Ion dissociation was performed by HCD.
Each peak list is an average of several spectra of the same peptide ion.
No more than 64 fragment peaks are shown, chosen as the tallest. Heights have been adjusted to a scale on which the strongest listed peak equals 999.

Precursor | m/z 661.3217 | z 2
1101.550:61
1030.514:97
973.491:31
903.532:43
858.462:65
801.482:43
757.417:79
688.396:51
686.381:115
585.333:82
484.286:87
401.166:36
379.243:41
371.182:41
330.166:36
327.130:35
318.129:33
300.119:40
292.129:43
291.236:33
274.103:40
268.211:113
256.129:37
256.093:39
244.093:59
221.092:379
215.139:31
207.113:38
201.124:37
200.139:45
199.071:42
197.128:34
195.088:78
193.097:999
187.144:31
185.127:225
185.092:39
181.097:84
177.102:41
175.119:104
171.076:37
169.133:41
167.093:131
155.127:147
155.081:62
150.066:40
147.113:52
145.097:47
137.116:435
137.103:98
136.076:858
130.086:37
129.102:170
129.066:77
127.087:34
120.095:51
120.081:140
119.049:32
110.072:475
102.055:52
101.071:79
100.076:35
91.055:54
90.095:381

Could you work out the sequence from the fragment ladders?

The precursor sits at m/z 661.3217 with charge 2+, so the neutral mass is 1320.629 Da.

Series: y; read from: C-terminus; start: water plus a proton (19.018):
y1 155.127: +136.109 = K(+8.01)
y2 268.211: +113.084 = L/I
y4 484.286: +216.075 = a gap (could be C + L/I, or D + T, or E + S, in either order)
y5 585.333: +101.047 = T
y6 686.381: +101.048 = T
y7 757.417: +71.036 = A
y8 858.462: +101.045 = T
y9 973.491: +115.029 = D
y10 1030.514: +57.023 = G
y11 1101.550: +71.036 = A
MH+ minus the last y ion: 220.09 = a gap (could be G + Y, in either order)

In the b series, reading runs from the N-terminus and begins at a proton (1.007):
b2 221.092: +220.085 = a gap (could be G + Y, in either order)
b3 292.129: +71.037 = A

That gives (220.085 Da)AGDTATT(216.075 Da)LK[Label:13C(6)15N(2)]; these steps do not settle the rest. I and L are not distinguished.

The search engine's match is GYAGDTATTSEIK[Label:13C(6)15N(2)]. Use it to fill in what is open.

GY weighs 220.085, for the gap of 220.085.
SE weighs 216.075, for the gap of 216.075.
Whole peptide: calculated 1320.629 Da, measured 1320.629.

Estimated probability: 99%
Peak labels: [(101.071, "AG-CO internal"), (102.055, "immonium E"), (129.066, "AG internal"), (136.076, "immonium Y"), (137.116, "y(1)-H2O"), (155.127, "y(1)"), (193.097, "a(2)"), (221.092, "b(2)"), (244.093, "AGD internal"), (256.093, "GDT-H2O internal"), (268.211, "y(2)"), (274.103, "GDT internal"), (292.129, "b(3)"), (300.119, "TSE-H2O internal"), (318.129, "TSE internal"), (330.166, "SEI internal"), (379.243, "y(3)-H2O"), (484.286, "y(4)"), (585.333, "y(5)"), (686.381, "y(6)"), (757.417, "y(7)"), (858.462, "y(8)"), (973.491, "y(9)"), (1030.514, "y(10)"), (1101.550, "y(11)")]